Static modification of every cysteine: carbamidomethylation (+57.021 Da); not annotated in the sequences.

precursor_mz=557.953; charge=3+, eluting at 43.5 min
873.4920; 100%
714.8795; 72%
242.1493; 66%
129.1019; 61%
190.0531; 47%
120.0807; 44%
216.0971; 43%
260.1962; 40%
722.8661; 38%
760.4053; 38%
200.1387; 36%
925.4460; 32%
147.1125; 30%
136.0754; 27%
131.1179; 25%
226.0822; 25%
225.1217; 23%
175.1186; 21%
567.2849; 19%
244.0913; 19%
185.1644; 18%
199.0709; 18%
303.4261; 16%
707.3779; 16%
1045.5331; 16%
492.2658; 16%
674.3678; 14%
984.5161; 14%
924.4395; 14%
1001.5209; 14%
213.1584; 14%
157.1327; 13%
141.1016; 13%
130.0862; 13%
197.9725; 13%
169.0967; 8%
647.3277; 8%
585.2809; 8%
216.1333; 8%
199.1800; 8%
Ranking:
- NEPASKEELDALDLK (0.90)
Matched intensity: 31%
Cleavages seen: 5 of 14
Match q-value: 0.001
Protein's organism: Stylophora pistillata
Neutral mass: 1670.837 Da
Stretches of unproven order: N1-E2, P3-K6, E7-L9, D10-D13
Fragment assignments:
m/z 129.1019: y1-H2O
m/z 130.0862: y1-NH3
m/z 147.1125: y1
m/z 216.0971: a2
m/z 226.0822: b2-H2O
m/z 244.0913: b2
m/z 260.1962: y2
m/z 674.3678: y6
m/z 714.8795: y13(2+)
m/z 1045.5331: y9

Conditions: The biological material was derived from Stylophora pistillata. Conditions of this sample: material: whole body tissue; treatment: seawater pCO2 ~940 ppm; time: 62 days; medium: seawater at 28 C; method: Q Exactive HF, label-free. Peptides were generated by digestion with trypsin. The experiment used HCD for fragmentation.